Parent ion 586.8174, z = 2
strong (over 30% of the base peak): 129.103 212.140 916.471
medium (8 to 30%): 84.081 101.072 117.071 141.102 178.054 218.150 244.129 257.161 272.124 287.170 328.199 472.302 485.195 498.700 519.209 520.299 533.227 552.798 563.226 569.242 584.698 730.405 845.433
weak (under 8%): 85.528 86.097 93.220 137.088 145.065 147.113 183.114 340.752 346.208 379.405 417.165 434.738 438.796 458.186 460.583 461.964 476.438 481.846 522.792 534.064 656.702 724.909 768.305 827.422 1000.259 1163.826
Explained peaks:
ion	m/z
immonium K-NH3	84.08
immonium L/I	86.10
a1	101.07
y1-H2O	129.10
y1	147.11
y2	218.15
b2	257.16
internal AEA	272.12
b3	328.20
y3	346.21
y10++	522.79
y7	730.41
b8	827.42
y8	845.43
y9	916.47
Top candidate: [Carbamidomethyl]-AKADAEALQAK (moderate)

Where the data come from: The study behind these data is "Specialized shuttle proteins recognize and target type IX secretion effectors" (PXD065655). The sample is from Flavobacterium johnsoniae. Sample details: strain: CJ1827 (streptomycin-resistant derivative of ATCC 17061); material: cell lysate; medium: Casitone Yeast Extract (CYE); extract: anti-GFP co-immunoprecipitation after DSSO cross-linking. Protease: trypsin. The instrument in this experiment was Q Exactive Plus. The software merged each recognised isotope cluster into one peak at charge 1.